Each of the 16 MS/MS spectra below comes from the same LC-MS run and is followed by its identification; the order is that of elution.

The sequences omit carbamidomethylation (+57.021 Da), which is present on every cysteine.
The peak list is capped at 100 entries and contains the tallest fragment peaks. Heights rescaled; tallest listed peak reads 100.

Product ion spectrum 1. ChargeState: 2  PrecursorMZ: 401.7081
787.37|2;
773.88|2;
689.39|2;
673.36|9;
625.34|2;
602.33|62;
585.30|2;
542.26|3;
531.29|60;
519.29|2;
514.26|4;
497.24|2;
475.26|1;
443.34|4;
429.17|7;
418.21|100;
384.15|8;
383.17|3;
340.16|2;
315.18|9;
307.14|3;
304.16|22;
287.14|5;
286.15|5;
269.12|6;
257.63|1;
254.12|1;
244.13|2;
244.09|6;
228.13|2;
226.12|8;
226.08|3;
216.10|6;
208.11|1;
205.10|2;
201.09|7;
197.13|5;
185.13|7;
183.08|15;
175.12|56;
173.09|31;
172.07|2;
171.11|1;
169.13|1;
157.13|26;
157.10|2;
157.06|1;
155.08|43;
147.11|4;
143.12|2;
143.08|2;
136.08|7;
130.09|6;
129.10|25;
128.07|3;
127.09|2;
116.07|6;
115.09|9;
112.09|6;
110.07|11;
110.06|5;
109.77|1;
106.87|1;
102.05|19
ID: EAALNER
Chance of being right: 99%
Error: +4.4 ppm
Backbone bonds with an ion: 6 of 6
Ion assignments: a1+ at 102.05, imm(R-NH3) at 112.09, internal AA-CO at 115.09, internal AA at 143.08, internal AL-CO at 157.13, a2+ at 173.09, y1+ at 175.12, b2-H2O+ at 183.08, internal AL at 185.13, b2+ at 201.09, internal NE-CO at 216.10, internal NE-H2O at 226.08, internal LN at 228.13, internal NE at 244.09, a3+ at 244.13, b3-H2O+ at 254.12, y4-NH3++ at 257.63, y2-H2O+ at 286.15, y2-NH3+ at 287.14, y2+ at 304.16, y3+ at 418.21, y4-NH3+ at 514.26, y4+ at 531.29, y5-NH3+ at 585.30, y5+ at 602.33, y6+ at 673.36

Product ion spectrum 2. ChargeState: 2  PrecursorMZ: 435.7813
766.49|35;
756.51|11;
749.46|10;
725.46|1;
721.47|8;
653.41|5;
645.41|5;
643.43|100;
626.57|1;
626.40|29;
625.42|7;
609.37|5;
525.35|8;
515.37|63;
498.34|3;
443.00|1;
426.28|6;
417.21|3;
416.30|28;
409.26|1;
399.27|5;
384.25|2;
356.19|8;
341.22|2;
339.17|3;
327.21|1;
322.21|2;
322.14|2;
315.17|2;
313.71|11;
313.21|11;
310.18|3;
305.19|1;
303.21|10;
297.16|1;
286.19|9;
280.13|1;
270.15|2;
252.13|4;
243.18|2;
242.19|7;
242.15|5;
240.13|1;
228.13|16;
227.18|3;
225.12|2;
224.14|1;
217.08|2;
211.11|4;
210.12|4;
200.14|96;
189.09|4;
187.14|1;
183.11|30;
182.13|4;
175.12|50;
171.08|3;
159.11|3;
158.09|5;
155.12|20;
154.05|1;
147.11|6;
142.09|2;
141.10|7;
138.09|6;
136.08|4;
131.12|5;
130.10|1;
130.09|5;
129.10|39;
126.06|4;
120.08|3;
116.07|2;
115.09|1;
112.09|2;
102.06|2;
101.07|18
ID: NLQVLKR
Chance of being right: 99%
Error: +3.9 ppm
Backbone bonds with an ion: 6 of 6
Ion assignments: imm(R-NH3) at 112.09, y1-NH3+ at 158.09, y1+ at 175.12, a2+ at 200.14, b2-H2O+ at 210.12, b2-NH3+ at 211.11, b2+ at 228.13, internal LQ at 242.15, internal LK at 242.19, y2-NH3+ at 286.19, y2+ at 303.21, y5-NH3++ at 313.71, y5++ at 322.21, b3-NH3+ at 339.17, internal LQV at 341.22, b3+ at 356.19, y3-NH3+ at 399.27, y3+ at 416.30, y4-NH3+ at 498.34, y4+ at 515.37, y5-NH3+ at 626.40, y5+ at 643.43, y6+ at 756.51

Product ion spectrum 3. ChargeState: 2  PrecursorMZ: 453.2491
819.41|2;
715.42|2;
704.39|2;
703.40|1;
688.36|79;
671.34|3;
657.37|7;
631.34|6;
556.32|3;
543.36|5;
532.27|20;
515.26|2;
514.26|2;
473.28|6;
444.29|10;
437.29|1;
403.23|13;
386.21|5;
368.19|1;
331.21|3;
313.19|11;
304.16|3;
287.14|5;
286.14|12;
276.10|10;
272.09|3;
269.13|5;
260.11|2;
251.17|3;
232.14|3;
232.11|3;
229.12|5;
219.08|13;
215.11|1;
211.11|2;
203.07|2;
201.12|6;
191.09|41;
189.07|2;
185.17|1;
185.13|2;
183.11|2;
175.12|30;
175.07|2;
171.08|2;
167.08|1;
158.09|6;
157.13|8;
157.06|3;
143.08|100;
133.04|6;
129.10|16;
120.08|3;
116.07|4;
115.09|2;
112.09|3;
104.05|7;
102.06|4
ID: ALTM(+15.99)ALNR
Chance of being right: 90%
Error: +4.0 ppm
Backbone bonds with an ion: 3 of 7
Ion assignments: imm(M) at 104.05, imm(R-NH3) at 112.09, a2+ at 157.13, y1-NH3+ at 158.09, y1+ at 175.12, b2+ at 185.13, y4+ at 473.28, y5-CH4SO+ at 556.32, y6-CH4SO+ at 657.37
Another precursor seems to contribute: SMGVEVER/2 at m/z 453.72, with b2+ at 219.08, b3+ at 276.10, y2+ at 304.16, y3+ at 403.23, y4+ at 532.27, y5+ at 631.34, y6+ at 688.36, y7+ at 819.41

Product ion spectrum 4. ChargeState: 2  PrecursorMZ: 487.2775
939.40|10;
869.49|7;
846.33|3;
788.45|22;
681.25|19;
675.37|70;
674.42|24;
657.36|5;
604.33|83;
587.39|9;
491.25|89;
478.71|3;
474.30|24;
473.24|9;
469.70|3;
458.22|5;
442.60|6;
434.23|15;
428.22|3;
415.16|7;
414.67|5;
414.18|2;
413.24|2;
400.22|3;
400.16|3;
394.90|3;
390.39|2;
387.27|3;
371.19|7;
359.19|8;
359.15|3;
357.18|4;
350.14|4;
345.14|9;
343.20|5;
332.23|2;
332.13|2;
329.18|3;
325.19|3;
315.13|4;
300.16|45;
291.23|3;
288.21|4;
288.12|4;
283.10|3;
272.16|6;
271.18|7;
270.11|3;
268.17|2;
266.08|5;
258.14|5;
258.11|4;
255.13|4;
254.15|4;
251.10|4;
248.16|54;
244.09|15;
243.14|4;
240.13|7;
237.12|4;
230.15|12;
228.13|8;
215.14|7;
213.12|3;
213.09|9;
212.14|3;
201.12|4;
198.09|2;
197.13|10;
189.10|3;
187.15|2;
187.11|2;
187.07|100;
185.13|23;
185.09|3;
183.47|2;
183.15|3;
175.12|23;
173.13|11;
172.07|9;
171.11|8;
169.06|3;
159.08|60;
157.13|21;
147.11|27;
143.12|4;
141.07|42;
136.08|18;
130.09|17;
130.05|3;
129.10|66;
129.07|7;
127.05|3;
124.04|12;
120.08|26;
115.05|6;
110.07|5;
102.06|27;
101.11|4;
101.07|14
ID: NGQSISVIR
Chance of being right: 90%
Error: +5.3 ppm
Backbone bonds with an ion: 7 of 8
Ion assignments: imm(Q) at 101.07, b2+ at 172.07, y1+ at 175.12, y2-NH3+ at 271.18, b3-NH3+ at 283.10, y2+ at 288.21, y3+ at 387.27, y4+ at 474.30, y5+ at 587.39, y6+ at 674.42
Another precursor seems to contribute: GELALGGETK/2 at m/z 487.76, with y1+ at 147.11, b2+ at 187.07, y2+ at 248.16, b3+ at 300.16, b4+ at 371.19, y4+ at 434.23, y5+ at 491.25, y6+ at 604.33, y7+ at 675.37, y8+ at 788.45

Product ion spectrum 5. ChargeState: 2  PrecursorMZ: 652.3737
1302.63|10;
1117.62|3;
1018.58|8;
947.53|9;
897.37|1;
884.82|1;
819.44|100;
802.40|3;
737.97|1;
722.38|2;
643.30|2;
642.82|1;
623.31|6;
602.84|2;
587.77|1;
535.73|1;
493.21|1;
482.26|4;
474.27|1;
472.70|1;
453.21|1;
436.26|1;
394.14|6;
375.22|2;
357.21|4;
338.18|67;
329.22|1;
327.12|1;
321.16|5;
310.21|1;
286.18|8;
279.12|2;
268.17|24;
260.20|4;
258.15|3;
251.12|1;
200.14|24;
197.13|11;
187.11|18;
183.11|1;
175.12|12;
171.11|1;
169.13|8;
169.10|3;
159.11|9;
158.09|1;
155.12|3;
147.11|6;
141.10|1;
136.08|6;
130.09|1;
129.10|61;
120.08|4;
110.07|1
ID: VSVAKPVIGDYR
Chance of being right: 99%
Error: +2.5 ppm
Backbone bonds with an ion: 10 of 11
Ion assignments: imm(Y) at 136.08, y1-NH3+ at 158.09, a2+ at 159.11, b2-H2O+ at 169.10, internal PV-CO at 169.13, internal VA at 171.11, y1+ at 175.12, b2+ at 187.11, internal PV at 197.13, internal AK at 200.14, internal SVA at 258.15, b3-H2O+ at 268.17, b3+ at 286.18, internal PVI at 310.21, y2-NH3+ at 321.16, a4+ at 329.22, y2+ at 338.18, b4+ at 357.21, y3+ at 453.21, y8++ at 474.27, internal PVIGD at 482.26, y4-NH3+ at 493.21, y11++ at 602.84, y5+ at 623.31, y6+ at 722.38, y7-NH3+ at 802.40, y7+ at 819.44, y8+ at 947.53, y9+ at 1018.58, y10+ at 1117.62

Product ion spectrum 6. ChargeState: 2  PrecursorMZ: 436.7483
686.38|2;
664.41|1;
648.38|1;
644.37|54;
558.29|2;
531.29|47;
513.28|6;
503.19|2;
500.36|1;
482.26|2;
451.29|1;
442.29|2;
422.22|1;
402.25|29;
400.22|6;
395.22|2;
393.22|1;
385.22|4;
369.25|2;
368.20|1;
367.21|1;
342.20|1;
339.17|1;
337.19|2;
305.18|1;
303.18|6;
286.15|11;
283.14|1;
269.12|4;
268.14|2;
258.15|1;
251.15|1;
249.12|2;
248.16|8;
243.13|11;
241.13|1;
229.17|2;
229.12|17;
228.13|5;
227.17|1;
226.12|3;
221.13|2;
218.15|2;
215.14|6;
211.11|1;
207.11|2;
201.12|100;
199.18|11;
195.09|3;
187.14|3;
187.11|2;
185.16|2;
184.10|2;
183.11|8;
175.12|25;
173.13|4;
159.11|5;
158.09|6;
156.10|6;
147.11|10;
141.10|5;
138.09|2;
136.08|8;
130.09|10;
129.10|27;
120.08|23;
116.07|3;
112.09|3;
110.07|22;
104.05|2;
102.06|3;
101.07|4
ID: DLLEVQR
Chance of being right: 98%
Error: +6.5 ppm
Backbone bonds with an ion: 5 of 6
Ion assignments: imm(Q) at 101.07, imm(E) at 102.06, imm(R-NH3) at 112.09, y1-NH3+ at 158.09, y1+ at 175.12, internal LL-CO at 199.18, a2+ at 201.12, b2-H2O+ at 211.11, internal LE-CO at 215.14, internal LL at 227.17, internal VQ at 228.13, b2+ at 229.12, internal LE at 243.13, y2-NH3+ at 286.15, y2+ at 303.18, b3+ at 342.20, y3-NH3+ at 385.22, y3+ at 402.25, y4-H2O+ at 513.28, y4+ at 531.29, y5+ at 644.37

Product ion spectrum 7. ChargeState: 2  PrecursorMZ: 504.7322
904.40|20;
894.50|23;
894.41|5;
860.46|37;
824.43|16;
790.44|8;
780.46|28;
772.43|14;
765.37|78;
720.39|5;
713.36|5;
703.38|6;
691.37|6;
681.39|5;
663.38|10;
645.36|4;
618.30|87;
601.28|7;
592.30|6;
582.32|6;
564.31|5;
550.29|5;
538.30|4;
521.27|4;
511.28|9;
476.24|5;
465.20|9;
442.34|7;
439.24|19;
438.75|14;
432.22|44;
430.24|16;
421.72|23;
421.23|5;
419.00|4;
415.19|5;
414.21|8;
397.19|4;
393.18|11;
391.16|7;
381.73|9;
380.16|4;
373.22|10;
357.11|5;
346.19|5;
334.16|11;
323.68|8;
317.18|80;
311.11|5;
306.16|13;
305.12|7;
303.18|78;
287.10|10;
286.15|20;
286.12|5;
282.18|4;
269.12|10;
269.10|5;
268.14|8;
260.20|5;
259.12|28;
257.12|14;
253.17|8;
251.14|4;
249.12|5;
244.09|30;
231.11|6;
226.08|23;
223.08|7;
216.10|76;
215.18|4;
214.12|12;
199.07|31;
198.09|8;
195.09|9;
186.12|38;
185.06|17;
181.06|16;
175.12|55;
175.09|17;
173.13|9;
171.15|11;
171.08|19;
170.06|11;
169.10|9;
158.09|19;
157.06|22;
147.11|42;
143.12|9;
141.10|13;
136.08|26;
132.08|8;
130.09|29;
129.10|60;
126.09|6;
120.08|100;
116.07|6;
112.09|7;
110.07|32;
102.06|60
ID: NEFWEQR
Chance of being right: 99%
Error: +3.7 ppm
Backbone bonds with an ion: 6 of 6
Ion assignments: imm(E) at 102.06, imm(R-NH3) at 112.09, imm(F) at 120.08, y1-NH3+ at 158.09, y1+ at 175.12, a2+ at 216.10, b2-H2O+ at 226.08, b2+ at 244.09, y2-NH3+ at 286.15, y2+ at 303.18, b3+ at 391.16, y3-H2O+ at 414.21, y3-NH3+ at 415.19, y3+ at 432.22, y4-NH3+ at 601.28, y4+ at 618.30, y5+ at 765.37, y6+ at 894.41

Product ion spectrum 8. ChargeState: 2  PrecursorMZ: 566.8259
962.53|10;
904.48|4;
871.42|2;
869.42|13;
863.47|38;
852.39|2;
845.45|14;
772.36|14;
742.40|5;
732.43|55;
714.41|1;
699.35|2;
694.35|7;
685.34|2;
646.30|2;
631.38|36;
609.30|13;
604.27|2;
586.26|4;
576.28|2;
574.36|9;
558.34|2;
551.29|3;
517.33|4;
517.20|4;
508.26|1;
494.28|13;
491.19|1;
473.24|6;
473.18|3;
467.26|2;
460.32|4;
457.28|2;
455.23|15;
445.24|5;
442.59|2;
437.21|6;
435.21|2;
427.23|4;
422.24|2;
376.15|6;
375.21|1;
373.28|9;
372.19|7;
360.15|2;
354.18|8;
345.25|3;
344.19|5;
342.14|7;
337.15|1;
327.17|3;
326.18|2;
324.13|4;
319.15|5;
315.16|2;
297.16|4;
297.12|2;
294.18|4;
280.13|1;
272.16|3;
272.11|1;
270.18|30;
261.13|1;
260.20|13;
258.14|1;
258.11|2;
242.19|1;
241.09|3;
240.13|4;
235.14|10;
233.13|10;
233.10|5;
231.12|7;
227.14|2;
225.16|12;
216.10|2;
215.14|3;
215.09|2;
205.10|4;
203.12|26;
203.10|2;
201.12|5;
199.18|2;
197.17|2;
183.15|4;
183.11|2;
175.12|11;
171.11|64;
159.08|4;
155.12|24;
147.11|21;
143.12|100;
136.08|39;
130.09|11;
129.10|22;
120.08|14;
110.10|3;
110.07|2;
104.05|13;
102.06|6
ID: GIVMTGGGSLLK
Chance of being right: 99%
Error: +4.5 ppm
Backbone bonds with an ion: 10 of 11
Ion assignments: imm(M) at 104.05, y1-H2O+ at 129.10, y1-NH3+ at 130.09, a2+ at 143.12, y1+ at 147.11, internal TG at 159.08, b2+ at 171.11, internal SL-H2O at 183.11, internal SL at 201.12, internal VM-CO at 203.12, internal MT-CO at 205.10, internal MT-H2O at 215.09, internal TGG at 216.10, internal VM at 231.12, internal MT at 233.10, internal GSL-H2O at 240.13, a3+ at 242.19, internal GSL at 258.14, y2+ at 260.20, b3+ at 270.18, internal GGSL at 315.16, y3+ at 373.28, y4+ at 460.32, y5+ at 517.33, y6+ at 574.36, y7+ at 631.38, y8-H2O+ at 714.41, y8+ at 732.43, y9-H2O+ at 845.45, y9+ at 863.47, y10+ at 962.53

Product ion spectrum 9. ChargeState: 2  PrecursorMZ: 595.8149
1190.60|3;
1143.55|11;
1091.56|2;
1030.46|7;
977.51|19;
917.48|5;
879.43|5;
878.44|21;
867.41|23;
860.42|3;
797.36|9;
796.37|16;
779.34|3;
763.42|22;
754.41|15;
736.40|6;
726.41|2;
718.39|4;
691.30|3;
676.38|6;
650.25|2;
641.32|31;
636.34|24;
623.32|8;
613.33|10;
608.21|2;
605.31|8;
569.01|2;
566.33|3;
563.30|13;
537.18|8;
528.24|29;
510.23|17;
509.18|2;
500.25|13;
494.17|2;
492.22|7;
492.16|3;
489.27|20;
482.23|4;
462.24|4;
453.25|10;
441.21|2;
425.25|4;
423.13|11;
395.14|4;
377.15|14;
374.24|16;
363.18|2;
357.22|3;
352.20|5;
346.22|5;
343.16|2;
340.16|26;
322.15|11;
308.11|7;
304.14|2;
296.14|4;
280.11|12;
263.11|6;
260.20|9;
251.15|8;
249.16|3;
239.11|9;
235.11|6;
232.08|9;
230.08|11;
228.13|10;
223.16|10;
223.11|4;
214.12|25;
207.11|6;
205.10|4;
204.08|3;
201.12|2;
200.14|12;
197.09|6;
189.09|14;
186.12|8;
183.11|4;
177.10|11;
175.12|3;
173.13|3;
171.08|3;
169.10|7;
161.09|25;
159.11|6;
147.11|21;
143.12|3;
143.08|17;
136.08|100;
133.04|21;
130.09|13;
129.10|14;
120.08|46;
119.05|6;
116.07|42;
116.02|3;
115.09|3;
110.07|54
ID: VNVDSISIMGR
Chance of being right: 90%
Error: +2.3 ppm
Backbone bonds with an ion: 8 of 10
Ion assignments: y1+ at 175.12, a2+ at 186.12, b2-NH3+ at 197.09, b2+ at 214.12, y3+ at 363.18, y5+ at 563.30, y6+ at 676.38, y7+ at 763.42, y8-H2O+ at 860.42, y8+ at 878.44, y9+ at 977.51, y10+ at 1091.56
Another precursor seems to contribute: STTTHILYACFDNIK/3 at m/z 595.30, with y1+ at 147.11, b2+ at 189.09, y2+ at 260.20, y3+ at 374.24, y4+ at 489.27, b5+ at 528.24, y5+ at 636.34, b6+ at 641.32, b7+ at 754.41, y6+ at 796.37, y7+ at 867.41, b8+ at 917.48, y9+ at 1143.55

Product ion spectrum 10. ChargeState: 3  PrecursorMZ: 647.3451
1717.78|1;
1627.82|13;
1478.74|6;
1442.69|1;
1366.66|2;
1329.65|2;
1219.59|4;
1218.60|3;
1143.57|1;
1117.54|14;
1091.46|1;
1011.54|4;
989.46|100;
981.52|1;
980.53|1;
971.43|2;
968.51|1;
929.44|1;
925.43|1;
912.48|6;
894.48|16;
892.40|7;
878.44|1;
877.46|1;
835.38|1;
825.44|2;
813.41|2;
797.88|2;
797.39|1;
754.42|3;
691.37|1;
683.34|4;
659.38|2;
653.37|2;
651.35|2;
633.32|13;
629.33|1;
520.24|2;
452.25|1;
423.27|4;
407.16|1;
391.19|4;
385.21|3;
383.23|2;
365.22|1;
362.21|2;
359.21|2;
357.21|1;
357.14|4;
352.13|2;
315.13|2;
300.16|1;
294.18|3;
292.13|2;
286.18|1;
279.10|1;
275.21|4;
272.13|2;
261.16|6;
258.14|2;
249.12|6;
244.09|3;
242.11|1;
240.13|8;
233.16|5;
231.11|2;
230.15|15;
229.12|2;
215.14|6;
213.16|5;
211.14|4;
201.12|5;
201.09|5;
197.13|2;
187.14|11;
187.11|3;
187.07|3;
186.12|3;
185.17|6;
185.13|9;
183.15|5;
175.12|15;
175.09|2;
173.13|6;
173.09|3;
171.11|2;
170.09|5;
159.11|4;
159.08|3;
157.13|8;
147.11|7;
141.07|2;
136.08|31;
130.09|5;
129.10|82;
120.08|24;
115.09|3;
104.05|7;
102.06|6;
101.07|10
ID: LAAEIIDAYNNTGTAFKK
Chance of being right: 85%
Not ruled out: something unlisted [15%]
Error: +4.3 ppm
Backbone bonds with an ion: 7 of 17
Ion assignments: imm(E) at 102.06, imm(F) at 120.08, y1-H2O+ at 129.10, y1-NH3+ at 130.09, imm(Y) at 136.08, y1+ at 147.11, a2+ at 157.13, b2+ at 185.13, y2+ at 275.21, a4+ at 357.21, b4+ at 385.21, y9+ at 980.53, y10+ at 1143.57, y12+ at 1329.65
Another precursor seems to contribute: ADQKPITASVVLFTKPGSDIETDR/4 at m/z 647.85, with y1+ at 175.12, b2+ at 187.07, b3+ at 315.13, y3+ at 391.19, y4+ at 520.24, y5+ at 633.32, b6+ at 653.37, b8+ at 825.44, y7+ at 835.38, y8+ at 892.40, b9+ at 912.48, y9+ at 989.46, y10+ at 1117.54, y11+ at 1218.60, y13+ at 1478.74

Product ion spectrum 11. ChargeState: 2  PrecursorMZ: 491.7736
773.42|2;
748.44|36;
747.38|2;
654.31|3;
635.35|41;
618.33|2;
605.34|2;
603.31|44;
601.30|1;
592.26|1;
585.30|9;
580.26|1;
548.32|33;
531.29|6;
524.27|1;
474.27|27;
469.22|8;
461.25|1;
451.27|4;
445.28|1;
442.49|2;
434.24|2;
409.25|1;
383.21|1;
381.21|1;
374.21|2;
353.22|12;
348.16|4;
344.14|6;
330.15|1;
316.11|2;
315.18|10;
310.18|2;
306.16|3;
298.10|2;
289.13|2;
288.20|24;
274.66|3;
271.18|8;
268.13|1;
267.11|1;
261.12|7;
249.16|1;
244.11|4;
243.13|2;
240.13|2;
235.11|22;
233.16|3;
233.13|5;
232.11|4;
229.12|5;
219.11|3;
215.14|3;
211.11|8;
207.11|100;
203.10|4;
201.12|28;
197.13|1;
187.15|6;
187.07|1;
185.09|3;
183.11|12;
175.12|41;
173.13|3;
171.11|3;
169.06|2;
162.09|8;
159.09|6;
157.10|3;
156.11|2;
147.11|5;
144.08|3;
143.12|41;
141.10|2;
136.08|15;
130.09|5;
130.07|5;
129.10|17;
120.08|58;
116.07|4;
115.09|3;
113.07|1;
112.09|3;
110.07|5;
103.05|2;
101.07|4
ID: SFISPYLR
Chance of being right: 99%
Error: +4.4 ppm
Backbone bonds with an ion: 6 of 7
Ion assignments: imm(R-NH3) at 112.09, imm(F) at 120.08, imm(Y) at 136.08, internal SP-CO at 157.10, internal IS-CO at 173.13, y1+ at 175.12, internal IS-H2O at 183.11, internal SP at 185.09, internal IS at 201.12, a2+ at 207.11, internal PY-CO at 233.13, b2+ at 235.11, internal PY at 261.12, y2-NH3+ at 271.18, y4++ at 274.66, y2+ at 288.20, internal SPY-H2O at 330.15, internal SPY at 348.16, internal PYL at 374.21, y3-NH3+ at 434.24, y3+ at 451.27, y4-NH3+ at 531.29, y4+ at 548.32, y5-NH3+ at 618.33, y5+ at 635.35, y6+ at 748.44

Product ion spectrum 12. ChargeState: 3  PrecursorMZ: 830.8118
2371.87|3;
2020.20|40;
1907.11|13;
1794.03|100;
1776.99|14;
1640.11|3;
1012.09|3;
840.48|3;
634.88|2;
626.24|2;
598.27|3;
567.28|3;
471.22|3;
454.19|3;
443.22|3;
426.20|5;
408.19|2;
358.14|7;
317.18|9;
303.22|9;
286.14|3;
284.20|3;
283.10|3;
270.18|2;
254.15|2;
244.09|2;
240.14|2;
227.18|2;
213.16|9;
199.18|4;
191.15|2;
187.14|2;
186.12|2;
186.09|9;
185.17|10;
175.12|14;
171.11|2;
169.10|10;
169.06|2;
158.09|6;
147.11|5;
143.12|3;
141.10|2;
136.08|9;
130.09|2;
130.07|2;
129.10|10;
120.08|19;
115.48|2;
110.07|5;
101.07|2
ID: NADGILIPPPLRFDILAEIEKR
Chance of being right: 90%
Error: +5.2 ppm
Backbone bonds with an ion: 7 of 21
Ion assignments: imm(F) at 120.08, internal GI-CO at 143.12, a2+ at 158.09, b2-NH3+ at 169.06, internal GI at 171.11, y1+ at 175.12, b2+ at 186.09, internal IL-CO at 199.18, internal IL at 227.18, internal ADG at 244.09, b3-H2O+ at 283.10, internal GIL at 284.20, internal DGI at 286.14, y2+ at 303.22, b4+ at 358.14, a5+ at 443.22, b5+ at 471.22, b6-NH3+ at 567.28, y15-NH3+ at 1776.99, y15+ at 1794.03, y16+ at 1907.11, y17+ at 2020.20

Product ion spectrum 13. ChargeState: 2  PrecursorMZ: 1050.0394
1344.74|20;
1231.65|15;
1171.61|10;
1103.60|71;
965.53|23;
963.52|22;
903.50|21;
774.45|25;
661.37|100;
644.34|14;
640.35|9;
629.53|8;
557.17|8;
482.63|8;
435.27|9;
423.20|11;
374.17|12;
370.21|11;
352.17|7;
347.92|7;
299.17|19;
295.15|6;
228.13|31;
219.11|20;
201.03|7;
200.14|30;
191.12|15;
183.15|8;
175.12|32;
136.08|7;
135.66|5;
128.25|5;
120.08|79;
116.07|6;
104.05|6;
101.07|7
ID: AFFGCTALQSIEIPEFLR
Chance of being right: 99%
Error: +4.0 ppm
Backbone bonds with an ion: 10 of 17
Ion assignments: imm(Q) at 101.07, imm(F) at 120.08, y1+ at 175.12, a2+ at 191.12, b2+ at 219.11, internal FFG at 352.17, internal PEF at 374.17, b4+ at 423.20, y3+ at 435.27, y5-NH3+ at 644.34, y5+ at 661.37, y6+ at 774.45, y7+ at 903.50, y9+ at 1103.60, y10+ at 1231.65, y11+ at 1344.74

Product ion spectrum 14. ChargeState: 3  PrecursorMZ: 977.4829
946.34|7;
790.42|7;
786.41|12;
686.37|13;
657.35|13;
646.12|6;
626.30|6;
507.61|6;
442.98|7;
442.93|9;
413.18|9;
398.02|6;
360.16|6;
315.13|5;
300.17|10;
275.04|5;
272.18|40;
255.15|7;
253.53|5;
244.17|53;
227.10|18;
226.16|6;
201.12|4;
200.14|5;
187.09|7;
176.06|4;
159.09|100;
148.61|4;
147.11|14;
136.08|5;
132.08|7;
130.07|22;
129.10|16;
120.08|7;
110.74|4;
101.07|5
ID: WILETFPEWGTWLNEEIEGEQVPK
Chance of being right: 90%
Error: +3.2 ppm
Backbone bonds with an ion: 6 of 23
Ion assignments: imm(Q) at 101.07, imm(F) at 120.08, y1-H2O+ at 129.10, y1+ at 147.11, imm(W) at 159.09, y2-H2O+ at 226.16, internal PE at 227.10, y2+ at 244.17, a2+ at 272.18, b2+ at 300.17, internal GEQ at 315.13, internal PEW at 413.18, y6+ at 657.35, y7+ at 786.41, b6+ at 790.42

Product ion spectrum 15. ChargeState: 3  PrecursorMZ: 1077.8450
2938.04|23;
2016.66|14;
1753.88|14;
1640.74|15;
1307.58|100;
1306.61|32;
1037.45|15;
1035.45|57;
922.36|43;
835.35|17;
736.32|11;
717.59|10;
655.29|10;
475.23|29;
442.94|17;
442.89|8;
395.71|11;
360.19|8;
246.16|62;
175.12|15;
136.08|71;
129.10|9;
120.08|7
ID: DTEWMRPVYEYLGVSVGTILSNMDNDAR
Chance of being right: 90%
Error: +3.7 ppm
Backbone bonds with an ion: 9 of 27
Ion assignments: imm(Y) at 136.08, y1+ at 175.12, y2+ at 246.16, internal PVY at 360.19, y4+ at 475.23, y7+ at 835.35, y8+ at 922.36, y9+ at 1035.45, y12+ at 1306.61, b10+ at 1307.58, b13+ at 1640.74

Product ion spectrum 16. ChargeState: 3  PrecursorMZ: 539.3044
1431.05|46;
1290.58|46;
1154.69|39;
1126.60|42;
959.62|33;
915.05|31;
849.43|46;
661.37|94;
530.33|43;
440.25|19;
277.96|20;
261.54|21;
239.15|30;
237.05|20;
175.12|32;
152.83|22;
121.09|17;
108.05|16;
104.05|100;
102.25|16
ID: TPIQTIIGMMELLR
Chance of being right: 90%
Error: +4.7 ppm
Backbone bonds with an ion: 5 of 13
Ion assignments: imm(M) at 104.05, y1+ at 175.12, b4+ at 440.25, y4+ at 530.33, y5+ at 661.37, y7+ at 849.43

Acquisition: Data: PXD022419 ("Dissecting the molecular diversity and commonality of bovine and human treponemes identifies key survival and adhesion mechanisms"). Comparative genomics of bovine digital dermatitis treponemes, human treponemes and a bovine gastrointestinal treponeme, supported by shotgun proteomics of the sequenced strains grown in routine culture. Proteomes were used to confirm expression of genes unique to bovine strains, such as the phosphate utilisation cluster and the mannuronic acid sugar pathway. Sample conditions: material: cell pellet. Protease for the digest: trypsin. The experiment used Q Exactive as its mass spectrometer.